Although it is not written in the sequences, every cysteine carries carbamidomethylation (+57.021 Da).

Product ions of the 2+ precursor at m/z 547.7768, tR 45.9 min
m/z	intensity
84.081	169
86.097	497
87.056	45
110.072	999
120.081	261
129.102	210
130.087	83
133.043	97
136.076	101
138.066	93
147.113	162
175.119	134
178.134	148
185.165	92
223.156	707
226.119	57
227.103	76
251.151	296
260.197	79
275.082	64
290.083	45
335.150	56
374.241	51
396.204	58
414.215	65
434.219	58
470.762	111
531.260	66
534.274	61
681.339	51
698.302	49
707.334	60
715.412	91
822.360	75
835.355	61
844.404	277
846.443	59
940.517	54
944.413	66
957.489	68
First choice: HIYFCNLK 99%
Modified residues: only the fixed ones
Formula: C51H75N13O12S
Calculated monoisotopic mass: 1093.5379 Da
Mass error: +1.1 ppm
Matched intensity: 76%
Backbone bonds with an ion: 7 of 7
Stretches of unproven order: none
Annotation:
110.07 immonium H
223.16 a2
86.10 immonium L/I
251.15 b2
844.40 y6
120.08 immonium F
129.10 y1-H2O
84.08 immonium K-NH3
147.11 y1
136.08 immonium Y
133.04 immonium C(cam)
130.09 y1-NH3
260.20 y2
957.49 y7
414.22 b3
275.08 int CN
835.36 b6
534.27 y4
396.20 b3-H2O
374.24 y3
681.34 y5
87.06 immonium N

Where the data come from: The biological material was derived from Homo sapiens. Conditions of this sample: material: cells; genotype: EGFR S1039A; treatment: EGF; extract: EGFR immunoprecipitate; method: AP-MS, Q Exactive. Precursors were fragmented using HCD.